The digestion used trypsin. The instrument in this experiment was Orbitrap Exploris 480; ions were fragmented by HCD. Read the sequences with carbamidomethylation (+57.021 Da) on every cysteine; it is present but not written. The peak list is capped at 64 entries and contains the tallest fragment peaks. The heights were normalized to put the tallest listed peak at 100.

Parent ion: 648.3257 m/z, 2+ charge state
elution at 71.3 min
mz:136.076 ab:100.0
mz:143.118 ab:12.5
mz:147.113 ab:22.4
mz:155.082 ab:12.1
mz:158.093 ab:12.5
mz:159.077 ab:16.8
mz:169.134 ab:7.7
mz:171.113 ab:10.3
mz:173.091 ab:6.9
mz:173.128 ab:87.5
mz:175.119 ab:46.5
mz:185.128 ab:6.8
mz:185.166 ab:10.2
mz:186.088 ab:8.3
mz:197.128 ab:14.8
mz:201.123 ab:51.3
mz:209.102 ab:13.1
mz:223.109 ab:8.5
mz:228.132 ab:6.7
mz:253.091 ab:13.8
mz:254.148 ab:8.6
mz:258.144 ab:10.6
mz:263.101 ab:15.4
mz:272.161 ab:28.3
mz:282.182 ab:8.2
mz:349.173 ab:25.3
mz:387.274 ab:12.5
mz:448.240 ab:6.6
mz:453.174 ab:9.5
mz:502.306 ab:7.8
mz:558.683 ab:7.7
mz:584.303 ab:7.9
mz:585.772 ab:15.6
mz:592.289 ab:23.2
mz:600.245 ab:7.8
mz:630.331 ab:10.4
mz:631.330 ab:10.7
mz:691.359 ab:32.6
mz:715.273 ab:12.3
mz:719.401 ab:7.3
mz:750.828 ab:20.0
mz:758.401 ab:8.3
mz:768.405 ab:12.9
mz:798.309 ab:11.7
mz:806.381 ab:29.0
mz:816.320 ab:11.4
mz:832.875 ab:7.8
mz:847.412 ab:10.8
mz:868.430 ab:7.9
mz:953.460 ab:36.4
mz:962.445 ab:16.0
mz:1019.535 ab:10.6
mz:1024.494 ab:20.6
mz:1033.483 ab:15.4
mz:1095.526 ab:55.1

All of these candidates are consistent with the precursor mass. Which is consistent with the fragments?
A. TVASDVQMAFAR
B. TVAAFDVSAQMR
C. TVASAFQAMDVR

Option B. Matched b and y ions per candidate: 5 for A, 9 for B and 5 for C.

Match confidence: confident
Explained peaks:
ion	m/z
y1	175.119
y5	592.289
y6	691.359
y7	806.381
y8	953.460
y9	1024.494
y10	1095.526
b2	201.123
b3	272.161
y1-17	158.093
b3-18	254.148
a2	173.128
internal-VA-28	143.118
internal-SA	159.077
internal-VA	171.113
internal-VSA	258.144
internal-FD	263.101